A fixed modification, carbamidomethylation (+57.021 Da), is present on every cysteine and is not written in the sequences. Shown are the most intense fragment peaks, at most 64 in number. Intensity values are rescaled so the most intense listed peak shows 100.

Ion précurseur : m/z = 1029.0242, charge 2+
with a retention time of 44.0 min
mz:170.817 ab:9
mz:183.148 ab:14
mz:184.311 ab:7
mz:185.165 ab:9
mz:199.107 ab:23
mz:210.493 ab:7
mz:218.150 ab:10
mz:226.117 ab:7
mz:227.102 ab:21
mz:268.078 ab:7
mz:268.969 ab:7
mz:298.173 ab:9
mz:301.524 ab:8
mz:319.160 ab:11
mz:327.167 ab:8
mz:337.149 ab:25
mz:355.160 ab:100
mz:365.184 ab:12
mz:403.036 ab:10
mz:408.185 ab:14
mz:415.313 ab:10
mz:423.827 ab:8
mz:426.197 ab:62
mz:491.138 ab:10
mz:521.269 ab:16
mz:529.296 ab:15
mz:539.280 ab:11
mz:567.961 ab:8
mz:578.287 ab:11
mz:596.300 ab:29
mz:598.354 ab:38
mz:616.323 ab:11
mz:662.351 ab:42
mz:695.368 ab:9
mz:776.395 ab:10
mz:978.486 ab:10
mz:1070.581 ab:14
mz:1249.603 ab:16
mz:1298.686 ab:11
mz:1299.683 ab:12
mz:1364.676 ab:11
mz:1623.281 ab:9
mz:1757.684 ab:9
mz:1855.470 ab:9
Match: [+26.0157]-EAQALGVLDGVTTNPSLM[+15.9949]AK
Match confidence: 0.90
Mods: an acetaldehyde adduct on the N-terminus and oxidation on M18
Monoisotopic mass: 2056.0511 Da
Error: -8.4 ppm
Taxon: Flavobacterium johnsoniae
Annotation:
218.150 y2 +AK
365.184 y3 +M[+15.9949]
662.351 y6 +PSL
776.395 y7 +N
978.486 y9 +TT
1249.603 y12 +DGV
227.102 b2 +[+26.0157]-EA
355.160 b3 +Q
426.197 b4 +A
539.280 b5 +L
596.300 b6 +G
695.368 b7 +V
598.354 y6-64
1070.581 y11-64
1298.686 y13-64
337.149 b3-18
408.185 b4-18
521.269 b5-18
578.287 b6-18
199.107 a2
327.167 a3
298.173 int(PSL)
1299.683 y13-64 isotope

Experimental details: The sample originates from Flavobacterium johnsoniae UW101. Conditions of this sample: strain: UW101; material: soluble fraction; extract: SDS-PAGE gel bands, trypsin digest. Proteins were digested with trypsin. MS instrument: Orbitrap Fusion Lumos.